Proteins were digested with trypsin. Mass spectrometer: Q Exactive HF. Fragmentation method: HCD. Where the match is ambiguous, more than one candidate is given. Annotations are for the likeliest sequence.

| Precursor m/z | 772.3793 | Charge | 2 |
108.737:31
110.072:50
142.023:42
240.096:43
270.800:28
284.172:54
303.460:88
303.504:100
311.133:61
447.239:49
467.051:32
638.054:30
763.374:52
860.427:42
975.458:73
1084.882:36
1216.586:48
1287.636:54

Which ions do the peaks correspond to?
284.17 = y2 +HK, 447.24 = y3 +Y, 860.43 = y7, 975.46 = y8 +D, 1216.59 = y10 +LQ, 1287.64 = y11 +A, 240.10 = b2-NH3, 311.13 = b3-NH3, 763.37 = parent-H2O 2+, 110.07 = Imm-H

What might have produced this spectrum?
QQALQDADQVYHK, probability 0.99

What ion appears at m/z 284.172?
Assignment for m/z 284.172: y2, i.e. the last 2 residues (HK), charge 1+.

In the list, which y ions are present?
y2, y3, y7, y8, y10 and y11.

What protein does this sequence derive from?
Nedd8-activating enzyme E1 regulatory subunit (APP-BP1, Q9VTE9), residues 341 to 353.

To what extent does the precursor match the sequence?
A theoretical m/z of 772.3786 puts the error at +0.9 ppm.